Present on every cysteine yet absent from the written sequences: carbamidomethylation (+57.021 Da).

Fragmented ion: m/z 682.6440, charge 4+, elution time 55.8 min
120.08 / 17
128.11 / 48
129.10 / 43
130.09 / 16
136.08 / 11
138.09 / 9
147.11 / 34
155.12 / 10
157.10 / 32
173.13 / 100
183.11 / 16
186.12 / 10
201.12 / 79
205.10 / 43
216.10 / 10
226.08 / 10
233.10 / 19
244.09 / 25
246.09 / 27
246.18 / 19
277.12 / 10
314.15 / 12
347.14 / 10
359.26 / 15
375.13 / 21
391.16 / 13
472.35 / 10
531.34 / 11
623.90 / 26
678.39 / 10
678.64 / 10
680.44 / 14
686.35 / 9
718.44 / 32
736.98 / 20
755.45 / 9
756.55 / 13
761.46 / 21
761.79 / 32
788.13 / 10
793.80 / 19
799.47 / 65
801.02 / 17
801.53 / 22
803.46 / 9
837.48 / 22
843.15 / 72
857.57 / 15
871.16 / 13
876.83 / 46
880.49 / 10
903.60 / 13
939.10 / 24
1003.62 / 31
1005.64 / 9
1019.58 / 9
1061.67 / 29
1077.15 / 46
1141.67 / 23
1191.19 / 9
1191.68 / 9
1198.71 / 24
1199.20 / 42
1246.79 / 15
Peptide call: VTMNEFEYLKLLGKGTFGKVILVK
Confidence in the match: high, 99%
Could also be: none
Mods: none
Molecular formula: C129H211N29O33S
Cleavages seen: 18 of 23
Organism: Homo sapiens
Observed mass: 2726.547 Da
Stretches of unproven order: G13-K14, G15-T16, F17-V20
Assignments:
m/z 120.08: imm F
m/z 129.10: y1-H2O
m/z 130.09: y1-NH3
m/z 136.08: imm Y
m/z 147.11: y1
m/z 173.13: a2
m/z 183.11: b2-H2O
m/z 186.12: int(GK)
m/z 201.12: b2
m/z 205.10: int(TM-CO)
m/z 216.10: int(NE-CO)
m/z 226.08: int(NE-H2O)
m/z 233.10: int(TM)
m/z 244.09: int(NE)
m/z 246.09: int(MN)
m/z 246.18: y2
m/z 277.12: int(EF)
m/z 314.15: b3-H2O
m/z 347.14: int(TMN)
m/z 359.26: y3
m/z 375.13: int(MNE)
m/z 391.16: int(NEF)
m/z 472.35: y4
m/z 531.34: y10++
m/z 623.90: y12++
m/z 678.39: precursor-NH3++++
m/z 678.64: precursor-NH3++++ 13C
m/z 680.44: y13++
m/z 718.44: y19+++
m/z 736.98: y14++
m/z 761.46: y20+++
m/z 761.79: y20+++ 13C
m/z 799.47: y21+++
m/z 801.02: y15++
m/z 843.15: y22+++
m/z 857.57: y16++
m/z 876.83: y23+++
m/z 903.60: y8
m/z 939.10: y17++
m/z 1003.62: y18++
m/z 1061.67: y10
m/z 1077.15: y19++
m/z 1141.67: y20++
m/z 1198.71: y21++
m/z 1199.20: y21++ 13C
m/z 1246.79: y12

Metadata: The biological material was derived from Homo sapiens. The peptides result from digestion with trypsin. Precursor fragmentation: HCD.